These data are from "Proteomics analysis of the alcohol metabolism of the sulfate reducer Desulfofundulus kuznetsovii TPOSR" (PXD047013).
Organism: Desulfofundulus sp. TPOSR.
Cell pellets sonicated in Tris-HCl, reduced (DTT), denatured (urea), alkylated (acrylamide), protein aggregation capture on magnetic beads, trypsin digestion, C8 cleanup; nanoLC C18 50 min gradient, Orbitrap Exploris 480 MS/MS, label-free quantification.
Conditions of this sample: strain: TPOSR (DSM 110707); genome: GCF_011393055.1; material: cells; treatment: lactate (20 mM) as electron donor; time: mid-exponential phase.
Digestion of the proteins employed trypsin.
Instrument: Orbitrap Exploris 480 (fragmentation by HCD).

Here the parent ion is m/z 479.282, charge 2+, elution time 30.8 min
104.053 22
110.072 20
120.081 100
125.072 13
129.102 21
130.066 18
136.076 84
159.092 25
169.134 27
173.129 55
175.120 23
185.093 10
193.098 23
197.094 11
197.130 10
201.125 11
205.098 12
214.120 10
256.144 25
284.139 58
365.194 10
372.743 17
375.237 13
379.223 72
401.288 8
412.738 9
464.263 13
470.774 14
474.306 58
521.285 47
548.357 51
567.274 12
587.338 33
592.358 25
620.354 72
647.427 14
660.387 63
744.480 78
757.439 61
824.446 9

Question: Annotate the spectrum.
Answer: y1 175.120, y3 375.237, y4 474.306, y5 660.387, y6 757.439, y6^2+ 379.223, b2 201.125, a2 173.129, imm(W) 159.092

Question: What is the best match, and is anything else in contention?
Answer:
1. SLPWVTVR (confident)
Probable co-eluting peptide: VNPVFILR [z=2] - b2 214.120, y3 401.288, y4 548.357, y5 647.427, y6 744.480